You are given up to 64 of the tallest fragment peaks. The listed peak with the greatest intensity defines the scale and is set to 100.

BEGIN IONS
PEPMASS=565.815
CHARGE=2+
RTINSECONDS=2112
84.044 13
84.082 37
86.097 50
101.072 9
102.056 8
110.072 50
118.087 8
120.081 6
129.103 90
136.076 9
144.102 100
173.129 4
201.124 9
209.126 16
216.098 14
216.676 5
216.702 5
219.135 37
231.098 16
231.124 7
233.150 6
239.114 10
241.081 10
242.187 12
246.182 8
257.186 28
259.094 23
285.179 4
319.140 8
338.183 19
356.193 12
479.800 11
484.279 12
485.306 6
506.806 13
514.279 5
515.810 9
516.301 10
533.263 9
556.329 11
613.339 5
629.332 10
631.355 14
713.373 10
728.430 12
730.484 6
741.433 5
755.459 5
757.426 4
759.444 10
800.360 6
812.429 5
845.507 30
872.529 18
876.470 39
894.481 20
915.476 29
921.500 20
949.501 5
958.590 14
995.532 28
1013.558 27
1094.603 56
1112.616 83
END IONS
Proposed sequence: EELKFKHTV
Assignment confidence: very high
Calculated monoisotopic mass: 1129.6132 Da
Taxon: Homo sapiens
Stretches of unproven order: none
Peaks accounted for:
- imm. H, 110.072
- imm. L/I, 86.097
- imm. K-NH3, 84.082
- y2, 219.135
- b8-H2O, 995.532
- b8, 1013.558
- b2, 259.094
- b7-H2O, 894.481
- y3-H2O, 338.183
- y7, 872.529
- a2, 231.098
- y5, 631.355
- imm. E-H2O, 84.044
- y3, 356.193
- y4, 484.279
- b2-H2O, 241.081
- y6, 759.444
- b5-H2O, 629.332
- y2-H2O, 201.124
- y1, 118.087
- a1, 102.056
- imm. F, 120.081
- y6-H2O, 741.433
- y5-H2O, 613.339
- internal-FKHT, 514.279
- b6-H2O, 757.426

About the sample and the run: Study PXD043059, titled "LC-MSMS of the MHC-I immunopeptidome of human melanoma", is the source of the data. The sample under study is from Homo sapiens. Tissue or cell lysis in CHAPS buffer, MHC I immunoprecipitation with W6/32 antibody beads, acid elution, C18 stage-tip peptide isolation; nanoLC-MS/MS on Orbitrap (Q Exactive HF / HF-X), positive mode, data-dependent acquisition. Sample details: extract: MHC class I immunoprecipitated peptides. These peptides were analyzed without prior protease digestion.